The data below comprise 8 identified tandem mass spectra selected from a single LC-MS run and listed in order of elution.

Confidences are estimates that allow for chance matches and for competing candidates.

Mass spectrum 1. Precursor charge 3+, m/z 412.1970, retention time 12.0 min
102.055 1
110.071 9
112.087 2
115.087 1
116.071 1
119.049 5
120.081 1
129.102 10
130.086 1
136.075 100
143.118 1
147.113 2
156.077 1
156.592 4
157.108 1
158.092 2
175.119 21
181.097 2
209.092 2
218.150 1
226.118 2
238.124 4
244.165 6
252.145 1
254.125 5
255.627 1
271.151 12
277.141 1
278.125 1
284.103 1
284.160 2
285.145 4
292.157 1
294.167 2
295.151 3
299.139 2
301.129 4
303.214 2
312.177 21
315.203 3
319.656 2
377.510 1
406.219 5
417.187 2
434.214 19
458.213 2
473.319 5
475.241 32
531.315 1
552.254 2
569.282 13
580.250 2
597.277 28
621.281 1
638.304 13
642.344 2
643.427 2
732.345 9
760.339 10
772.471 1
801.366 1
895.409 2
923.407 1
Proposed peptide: NRYYYYHR
Posterior probability: 0.99
Alternatives: -
Elemental formula: C58H75N17O14
Monoisotopic mass: 1233.5679 Da
Share of listed intensity explained: 83%
Cleavages seen: 6 of 7
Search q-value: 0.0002
Protein: NADH dehydrogenase [ubiquinone] 1 beta subcomplex subunit 10 (NDUFB10, O96000)
Taxon: Homo sapiens
Measured neutral mass: 1233.569 Da
What each peak is:
102.055 1 unknown
110.071 9 imm(H)
112.087 2 imm(R-17)
115.087 1 unknown
116.071 1 unknown
119.049 5 unknown
120.081 1 unknown
129.102 10 unknown
130.086 1 unknown
136.075 100 imm(Y)
143.118 1 unknown
147.113 2 unknown
156.077 1 unknown
156.592 4 y2^2+
157.108 1 y1-18
158.092 2 y1-17
175.119 21 y1
181.097 2 unknown
209.092 2 unknown
218.150 1 unknown
226.118 2 unknown
238.124 4 y3^2+
244.165 6 unknown
252.145 1 unknown
254.125 5 b2-17
255.627 1 unknown
271.151 12 b2
277.141 1 unknown
278.125 1 unknown
284.103 1 unknown
284.160 2 unknown
285.145 4 unknown
292.157 1 unknown
294.167 2 y2-18
295.151 3 y2-17
299.139 2 b4^2+
301.129 4 internal YH
303.214 2 unknown
312.177 21 y2
315.203 3 unknown
319.656 2 y4^2+
377.510 1 unknown
406.219 5 a3
417.187 2 b3-17
434.214 19 b3
458.213 2 y3-17
473.319 5 unknown
475.241 32 y3
531.315 1 unknown
552.254 2 y7-17^2+
569.282 13 a4
580.250 2 b4-17
597.277 28 b4
621.281 1 y4-17
638.304 13 y4
642.344 2 unknown
643.427 2 unknown
732.345 9 a5
760.339 10 b5
772.471 1 unknown
801.366 1 y5
895.409 2 a6
923.407 1 b6

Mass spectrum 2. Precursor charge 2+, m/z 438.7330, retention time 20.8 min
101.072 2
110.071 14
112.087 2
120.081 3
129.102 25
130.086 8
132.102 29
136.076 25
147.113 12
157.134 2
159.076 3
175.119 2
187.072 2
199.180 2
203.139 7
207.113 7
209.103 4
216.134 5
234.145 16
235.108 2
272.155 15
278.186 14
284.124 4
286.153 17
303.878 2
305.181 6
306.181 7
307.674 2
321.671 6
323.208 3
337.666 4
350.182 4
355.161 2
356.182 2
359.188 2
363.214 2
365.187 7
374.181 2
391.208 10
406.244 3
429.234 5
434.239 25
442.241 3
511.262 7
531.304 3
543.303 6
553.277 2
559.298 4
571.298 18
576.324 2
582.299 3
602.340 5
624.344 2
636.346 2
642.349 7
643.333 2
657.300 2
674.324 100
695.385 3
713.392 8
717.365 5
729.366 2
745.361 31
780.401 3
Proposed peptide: YARPADAL
Posterior probability: 0.99
Alternatives: -
Elemental formula: C39H61N11O12
Monoisotopic mass: 875.4501 Da
Share of listed intensity explained: 48%
Cleavages seen: 6 of 7
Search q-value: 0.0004
Protein: Protein phosphatase 1 regulatory subunit 3G (PPP1R3G, B7ZBB8)
Taxon: Homo sapiens
Measured neutral mass: 875.451 Da
What each peak is:
101.072 2 unknown
110.071 14 unknown
112.087 2 imm(R-17)
120.081 3 unknown
129.102 25 unknown
130.086 8 unknown
132.102 29 y1
136.076 25 imm(Y)
147.113 12 unknown
157.134 2 unknown
159.076 3 internal AD-28
175.119 2 unknown
187.072 2 internal AD
199.180 2 unknown
203.139 7 y2
207.113 7 a2
209.103 4 unknown
216.134 5 unknown
234.145 16 unknown
235.108 2 b2
272.155 15 unknown
278.186 14 unknown
284.124 4 internal PAD
286.153 17 unknown
303.878 2 unknown
305.181 6 unknown
306.181 7 unknown
307.674 2 unknown
321.671 6 unknown
323.208 3 unknown
337.666 4 b6^2+
350.182 4 unknown
355.161 2 internal PADA
356.182 2 unknown
359.188 2 unknown
363.214 2 a3
365.187 7 unknown
374.181 2 b3-17
391.208 10 b3
406.244 3 unknown
429.234 5 unknown
434.239 25 unknown
442.241 3 unknown
511.262 7 unknown
531.304 3 a5
543.303 6 unknown
553.277 2 unknown
559.298 4 b5
571.298 18 unknown
576.324 2 unknown
582.299 3 unknown
602.340 5 unknown
624.344 2 y6-18
636.346 2 unknown
642.349 7 unknown
643.333 2 unknown
657.300 2 b6-17
674.324 100 b6
695.385 3 y7-18
713.392 8 y7
717.365 5 a7
729.366 2 unknown
745.361 31 b7
780.401 3 unknown

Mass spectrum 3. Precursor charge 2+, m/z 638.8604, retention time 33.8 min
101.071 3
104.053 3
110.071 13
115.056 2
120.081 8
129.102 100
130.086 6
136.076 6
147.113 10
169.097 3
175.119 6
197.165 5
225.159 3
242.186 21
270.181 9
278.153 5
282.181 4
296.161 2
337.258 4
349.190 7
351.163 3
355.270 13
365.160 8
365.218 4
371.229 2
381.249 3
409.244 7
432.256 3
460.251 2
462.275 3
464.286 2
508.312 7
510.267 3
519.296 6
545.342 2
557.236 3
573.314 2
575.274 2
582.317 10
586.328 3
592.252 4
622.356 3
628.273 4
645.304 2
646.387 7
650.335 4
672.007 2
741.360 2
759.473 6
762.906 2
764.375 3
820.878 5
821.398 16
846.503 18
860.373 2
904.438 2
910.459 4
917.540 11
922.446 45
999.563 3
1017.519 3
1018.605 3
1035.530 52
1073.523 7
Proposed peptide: LKITGNMGLAMK
Posterior probability: 0.99
Alternatives: -
Elemental formula: C55H101N15O15S2
Monoisotopic mass: 1275.7043 Da
Share of listed intensity explained: 62%
Cleavages seen: 11 of 11
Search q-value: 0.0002
Protein: Sterol carrier protein 2 (SCP2, P22307)
Taxon: Homo sapiens
Measured neutral mass: 1275.706 Da
What each peak is:
101.071 3 unknown
104.053 3 imm(M)
110.071 13 unknown
115.056 2 unknown
120.081 8 unknown
129.102 100 y1-18
130.086 6 y1-17
136.076 6 unknown
147.113 10 y1
169.097 3 unknown
175.119 6 unknown
197.165 5 unknown
225.159 3 b2-17
242.186 21 b2
270.181 9 unknown
278.153 5 y2
282.181 4 unknown
296.161 2 unknown
337.258 4 b3-18
349.190 7 y3
351.163 3 unknown
355.270 13 b3
365.160 8 unknown
365.218 4 unknown
371.229 2 unknown
381.249 3 unknown
409.244 7 unknown
432.256 3 unknown
460.251 2 unknown
462.275 3 y4
464.286 2 unknown
508.312 7 unknown
510.267 3 unknown
519.296 6 y5
545.342 2 unknown
557.236 3 unknown
573.314 2 y11-18^2+
575.274 2 unknown
582.317 10 y11^2+
586.328 3 unknown
592.252 4 unknown
622.356 3 unknown
628.273 4 unknown
645.304 2 unknown
646.387 7 unknown
650.335 4 y6
672.007 2 unknown
741.360 2 unknown
759.473 6 unknown
762.906 2 unknown
764.375 3 y7
820.878 5 unknown
821.398 16 y8
846.503 18 unknown
860.373 2 unknown
904.438 2 y9-18
910.459 4 unknown
917.540 11 unknown
922.446 45 y9
999.563 3 b10
1017.519 3 y10-18
1018.605 3 unknown
1035.530 52 y10
1073.523 7 unknown

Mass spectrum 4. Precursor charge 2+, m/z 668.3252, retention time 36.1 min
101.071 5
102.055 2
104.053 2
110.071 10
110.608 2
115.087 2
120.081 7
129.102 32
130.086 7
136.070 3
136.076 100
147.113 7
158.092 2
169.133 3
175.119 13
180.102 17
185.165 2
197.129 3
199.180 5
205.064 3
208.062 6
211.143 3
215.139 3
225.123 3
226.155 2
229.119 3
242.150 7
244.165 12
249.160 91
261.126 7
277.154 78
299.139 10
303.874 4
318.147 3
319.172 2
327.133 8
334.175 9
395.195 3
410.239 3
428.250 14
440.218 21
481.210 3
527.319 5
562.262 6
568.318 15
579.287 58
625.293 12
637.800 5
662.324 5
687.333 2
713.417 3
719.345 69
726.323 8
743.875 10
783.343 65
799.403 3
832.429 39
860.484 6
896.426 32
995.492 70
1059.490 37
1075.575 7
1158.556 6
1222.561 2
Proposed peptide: LYYLGM[Oxidation]PYGSR
Posterior probability: 0.99
Alternatives: -
Elemental formula: C62H90N14O17S
Monoisotopic mass: 1334.6329 Da
Share of listed intensity explained: 75%
Cleavages seen: 8 of 10
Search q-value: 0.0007
Protein: Dipeptidyl peptidase 9 (DPP9, Q86TI2)
Taxon: Homo sapiens
Measured neutral mass: 1334.636 Da
What each peak is:
101.071 5 unknown
102.055 2 unknown
104.053 2 imm(M)
110.071 10 unknown
110.608 2 unknown
115.087 2 unknown
120.081 7 unknown
129.102 32 unknown
130.086 7 unknown
136.070 3 unknown
136.076 100 imm(Y)
147.113 7 unknown
158.092 2 y1-17
169.133 3 unknown
175.119 13 y1
180.102 17 unknown
185.165 2 unknown
197.129 3 unknown
199.180 5 unknown
205.064 3 internal GM[Oxidation]
208.062 6 unknown
211.143 3 unknown
215.139 3 unknown
225.123 3 unknown
226.155 2 unknown
229.119 3 unknown
242.150 7 unknown
244.165 12 unknown
249.160 91 a2
261.126 7 unknown
277.154 78 b2
299.139 10 internal YY-28
303.874 4 unknown
318.147 3 internal LGM[Oxidation]
319.172 2 y3
327.133 8 internal YY
334.175 9 internal YLG
395.195 3 unknown
410.239 3 unknown
428.250 14 unknown
440.218 21 b3
481.210 3 internal YLGM[Oxidation]
527.319 5 unknown
562.262 6 y5-17
568.318 15 unknown
579.287 58 y5
625.293 12 unknown
637.800 5 unknown
662.324 5 y6-64
687.333 2 unknown
713.417 3 unknown
719.345 69 y7-64
726.323 8 y6
743.875 10 unknown
783.343 65 y7
799.403 3 unknown
832.429 39 y8-64
860.484 6 unknown
896.426 32 y8
995.492 70 y9-64
1059.490 37 y9
1075.575 7 unknown
1158.556 6 y10-64
1222.561 2 y10

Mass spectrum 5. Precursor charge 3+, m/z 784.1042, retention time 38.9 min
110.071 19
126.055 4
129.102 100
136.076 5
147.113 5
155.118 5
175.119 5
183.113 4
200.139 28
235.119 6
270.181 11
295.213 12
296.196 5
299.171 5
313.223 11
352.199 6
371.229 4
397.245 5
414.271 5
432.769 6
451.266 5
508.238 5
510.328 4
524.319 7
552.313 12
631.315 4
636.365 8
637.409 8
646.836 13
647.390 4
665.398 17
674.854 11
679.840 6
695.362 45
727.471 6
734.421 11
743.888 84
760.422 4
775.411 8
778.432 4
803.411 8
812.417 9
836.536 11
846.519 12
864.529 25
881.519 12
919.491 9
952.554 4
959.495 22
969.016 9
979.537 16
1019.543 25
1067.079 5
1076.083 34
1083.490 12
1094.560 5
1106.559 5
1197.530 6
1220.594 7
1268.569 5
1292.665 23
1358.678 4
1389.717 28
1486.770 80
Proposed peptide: AKLTVTLHPPPTDSTLRPMFK
Posterior probability: 0.99
Alternatives: -
Elemental formula: C107H176N28O29S
Monoisotopic mass: 2349.2879 Da
Share of listed intensity explained: 76%
Cleavages seen: 12 of 20
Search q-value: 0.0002
Protein: Titin (TTN, Q8WZ42)
Taxon: Homo sapiens
Measured neutral mass: 2349.291 Da
What each peak is:
110.071 19 imm(H)
126.055 4 unknown
129.102 100 y1-18
136.076 5 unknown
147.113 5 y1
155.118 5 unknown
175.119 5 unknown
183.113 4 b2-17
200.139 28 b2
235.119 6 internal HP
270.181 11 unknown
295.213 12 b3-18
296.196 5 b3-17
299.171 5 unknown
313.223 11 b3
352.199 6 internal TLH
371.229 4 unknown
397.245 5 b4-17
414.271 5 b4
432.769 6 b8^2+
451.266 5 internal VTLH
508.238 5 internal PPPTD
510.328 4 unknown
524.319 7 unknown
552.313 12 unknown
631.315 4 unknown
636.365 8 unknown
637.409 8 unknown
646.836 13 y11^2+
647.390 4 unknown
665.398 17 unknown
674.854 11 unknown
679.840 6 unknown
695.362 45 y12^2+
727.471 6 b7
734.421 11 unknown
743.888 84 y13^2+
760.422 4 y20^3+
775.411 8 unknown
778.432 4 prec-17^3+
803.411 8 y14-18^2+
812.417 9 y14^2+
836.536 11 a8
846.519 12 b8-18
864.529 25 b8
881.519 12 unknown
919.491 9 y16^2+
952.554 4 unknown
959.495 22 unknown
969.016 9 y17^2+
979.537 16 y8
1019.543 25 y18^2+
1067.079 5 y19-18^2+
1076.083 34 y19^2+
1083.490 12 unknown
1094.560 5 y9
1106.559 5 unknown
1197.530 6 unknown
1220.594 7 unknown
1268.569 5 unknown
1292.665 23 y11
1358.678 4 unknown
1389.717 28 y12
1486.770 80 y13
Probable second peptide in the scan: NALANPLYC[Carbamidomethyl]PDYR, charge 2, m/z 783.87; its peaks: y1 175.119, b3 299.171, y8 1083.490, y9 1197.530, y10 1268.569

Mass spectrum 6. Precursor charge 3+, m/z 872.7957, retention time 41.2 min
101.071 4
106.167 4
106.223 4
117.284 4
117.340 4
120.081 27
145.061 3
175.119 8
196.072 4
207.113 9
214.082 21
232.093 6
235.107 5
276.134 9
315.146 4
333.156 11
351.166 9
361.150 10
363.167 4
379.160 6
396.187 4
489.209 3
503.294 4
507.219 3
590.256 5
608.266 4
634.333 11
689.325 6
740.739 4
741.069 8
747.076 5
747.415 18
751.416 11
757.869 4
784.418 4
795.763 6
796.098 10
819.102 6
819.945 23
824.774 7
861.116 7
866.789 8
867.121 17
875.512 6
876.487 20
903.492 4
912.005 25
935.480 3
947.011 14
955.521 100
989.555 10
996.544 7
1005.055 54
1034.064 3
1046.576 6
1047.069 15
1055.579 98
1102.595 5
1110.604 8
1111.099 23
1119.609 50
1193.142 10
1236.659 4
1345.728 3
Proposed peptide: GSSFQTVSALHRENLNKLMTNLR
Posterior probability: 0.99
Alternatives: -
Elemental formula: C111H186N36O35S
Monoisotopic mass: 2615.3602 Da
Share of listed intensity explained: 90%
Cleavages seen: 18 of 22
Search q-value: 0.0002
Measured neutral mass: 2615.365 Da
What each peak is:
101.071 4 imm(Q)
106.167 4 unknown
106.223 4 unknown
117.284 4 unknown
117.340 4 unknown
120.081 27 imm(F)
145.061 3 b2
175.119 8 y1
196.072 4 unknown
207.113 9 internal SF-28
214.082 21 b3-18
232.093 6 b3
235.107 5 internal SF
276.134 9 internal FQ
315.146 4 unknown
333.156 11 unknown
351.166 9 a4
361.150 10 b4-18
363.167 4 internal SFQ
379.160 6 b4
396.187 4 unknown
489.209 3 b5-18
503.294 4 y4
507.219 3 b5
590.256 5 b6-18
608.266 4 b6
634.333 11 y5
689.325 6 b7-18
740.739 4 unknown
741.069 8 unknown
747.076 5 unknown
747.415 18 y6
751.416 11 y12^2+
757.869 4 b14^2+
784.418 4 unknown
795.763 6 y20^3+
796.098 10 y20^3+ 13C
819.102 6 unknown
819.945 23 y13^2+
824.774 7 y21^3+
861.116 7 unknown
866.789 8 prec-18^3+
867.121 17 prec-17^3+
875.512 6 y7
876.487 20 y14^2+
903.492 4 y15-17^2+
912.005 25 y15^2+
935.480 3 b17^2+
947.011 14 y16-17^2+
955.521 100 y16^2+
989.555 10 y8
996.544 7 y17-17^2+
1005.055 54 y17^2+
1034.064 3 unknown
1046.576 6 y18-18^2+
1047.069 15 y18-17^2+
1055.579 98 y18^2+
1102.595 5 unknown
1110.604 8 y19-18^2+
1111.099 23 y19-17^2+
1119.609 50 y19^2+
1193.142 10 y20^2+
1236.659 4 y21^2+
1345.728 3 y11

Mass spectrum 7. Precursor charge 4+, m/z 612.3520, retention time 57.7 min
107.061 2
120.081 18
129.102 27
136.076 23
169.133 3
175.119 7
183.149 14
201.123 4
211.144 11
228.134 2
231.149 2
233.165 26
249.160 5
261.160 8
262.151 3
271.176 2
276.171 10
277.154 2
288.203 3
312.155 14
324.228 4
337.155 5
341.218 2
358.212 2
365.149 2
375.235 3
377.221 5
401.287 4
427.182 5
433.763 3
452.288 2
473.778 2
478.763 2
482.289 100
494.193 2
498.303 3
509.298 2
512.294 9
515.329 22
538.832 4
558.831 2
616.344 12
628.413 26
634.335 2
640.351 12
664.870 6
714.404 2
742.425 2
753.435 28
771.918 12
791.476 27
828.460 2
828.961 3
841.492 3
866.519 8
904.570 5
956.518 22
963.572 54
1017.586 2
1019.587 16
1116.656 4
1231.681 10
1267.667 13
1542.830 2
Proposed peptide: FKPFRVEIVDPVDIYLNLLR
Posterior probability: 0.99
Alternatives: -
Elemental formula: C117H184N28O29
Monoisotopic mass: 2445.3784 Da
Share of listed intensity explained: 38%
Cleavages seen: 13 of 19
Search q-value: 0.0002
Protein: Phosphoglucomutase-like protein 5 (PGM5, Q15124)
Taxon: Homo sapiens
Measured neutral mass: 2445.379 Da
What each peak is:
107.061 2 unknown
120.081 18 imm(F)
129.102 27 unknown
136.076 23 imm(Y)
169.133 3 unknown
175.119 7 y1
183.149 14 unknown
201.123 4 unknown
211.144 11 unknown
228.134 2 unknown
231.149 2 unknown
233.165 26 unknown
249.160 5 unknown
261.160 8 unknown
262.151 3 unknown
271.176 2 y2-17
276.171 10 b2
277.154 2 unknown
288.203 3 y2
312.155 14 internal VDP
324.228 4 unknown
337.155 5 unknown
341.218 2 internal LNL
358.212 2 unknown
365.149 2 unknown
375.235 3 unknown
377.221 5 unknown
401.287 4 y3
427.182 5 internal DPVD
433.763 3 unknown
452.288 2 unknown
473.778 2 unknown
478.763 2 unknown
482.289 100 unknown
494.193 2 unknown
498.303 3 y4-17
509.298 2 b8^2+
512.294 9 unknown
515.329 22 y4
538.832 4 unknown
558.831 2 b9^2+
616.344 12 b10^2+
628.413 26 y5
634.335 2 unknown
640.351 12 unknown
664.870 6 b11^2+
714.404 2 b12^2+
742.425 2 internal PFRVEI
753.435 28 unknown
771.918 12 b13^2+
791.476 27 y6
828.460 2 b14^2+
828.961 3 b14^2+ 13C
841.492 3 unknown
866.519 8 unknown
904.570 5 unknown
956.518 22 unknown
963.572 54 unknown
1017.586 2 b8
1019.587 16 y8
1116.656 4 b9
1231.681 10 b10
1267.667 13 unknown
1542.830 2 b13

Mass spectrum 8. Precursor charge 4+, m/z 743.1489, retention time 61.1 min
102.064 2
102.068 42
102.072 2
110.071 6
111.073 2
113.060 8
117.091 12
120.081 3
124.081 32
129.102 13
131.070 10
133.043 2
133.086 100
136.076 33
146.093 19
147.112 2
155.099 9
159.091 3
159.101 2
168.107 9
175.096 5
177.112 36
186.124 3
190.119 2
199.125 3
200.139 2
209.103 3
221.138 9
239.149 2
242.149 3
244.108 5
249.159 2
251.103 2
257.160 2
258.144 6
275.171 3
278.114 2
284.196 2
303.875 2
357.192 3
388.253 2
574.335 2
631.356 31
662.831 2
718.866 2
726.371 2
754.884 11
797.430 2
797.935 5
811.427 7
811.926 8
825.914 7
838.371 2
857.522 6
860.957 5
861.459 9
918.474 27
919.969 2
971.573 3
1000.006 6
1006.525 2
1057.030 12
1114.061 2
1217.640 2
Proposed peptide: GKPEAHFSLIHYAGIVDYNIIGWLQK
Posterior probability: 0.99
Alternatives: -
Elemental formula: C141H209N35O36
Monoisotopic mass: 2968.5599 Da
Share of listed intensity explained: 57%
Cleavages seen: 14 of 25
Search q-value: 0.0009
Protein: Myosin-7 (MYH7, P12883)
Taxon: Homo sapiens
Measured neutral mass: 2968.566 Da
What each peak is:
102.064 2 unknown
102.068 42 unknown
102.072 2 unknown
110.071 6 imm(H)
111.073 2 unknown
113.060 8 unknown
117.091 12 unknown
120.081 3 imm(F)
124.081 32 unknown
129.102 13 y1-18
131.070 10 unknown
133.043 2 unknown
133.086 100 b3-18^2+
136.076 33 imm(Y)
146.093 19 unknown
147.112 2 y1
155.099 9 unknown
159.091 3 imm(W)
159.101 2 unknown
168.107 9 unknown
175.096 5 unknown
177.112 36 unknown
186.124 3 b2
190.119 2 unknown
199.125 3 unknown
200.139 2 unknown
209.103 3 internal AH
221.138 9 unknown
239.149 2 unknown
242.149 3 internal LQ
244.108 5 internal GW
249.159 2 unknown
251.103 2 unknown
257.160 2 y2-18
258.144 6 y2-17
275.171 3 y2
278.114 2 internal YN
284.196 2 internal IIG
303.875 2 unknown
357.192 3 internal IGW
388.253 2 y3
574.335 2 y4
631.356 31 y5
662.831 2 unknown
718.866 2 unknown
726.371 2 b13^2+
754.884 11 b14^2+
797.430 2 unknown
797.935 5 unknown
811.427 7 b15^2+
811.926 8 b15^2+ 13C
825.914 7 unknown
838.371 2 unknown
857.522 6 y7
860.957 5 b16^2+
861.459 9 b16^2+ 13C
918.474 27 b17^2+
919.969 2 unknown
971.573 3 y8
1000.006 6 b18^2+
1006.525 2 unknown
1057.030 12 b19^2+
1114.061 2 unknown
1217.640 2 b11

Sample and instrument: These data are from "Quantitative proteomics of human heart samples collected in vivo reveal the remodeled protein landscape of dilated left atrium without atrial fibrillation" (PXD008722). The sample was taken from Homo sapiens. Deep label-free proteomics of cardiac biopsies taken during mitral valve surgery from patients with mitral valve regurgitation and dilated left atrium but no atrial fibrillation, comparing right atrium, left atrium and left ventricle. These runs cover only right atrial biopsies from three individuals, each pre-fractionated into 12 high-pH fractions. Recorded for this sample: material: right atrium biopsy; clinical group: mitral valve regurgitation; fraction: 6. Protein digestion was performed with trypsin. Recorded with HCD fragmentation (instrument: Q Exactive).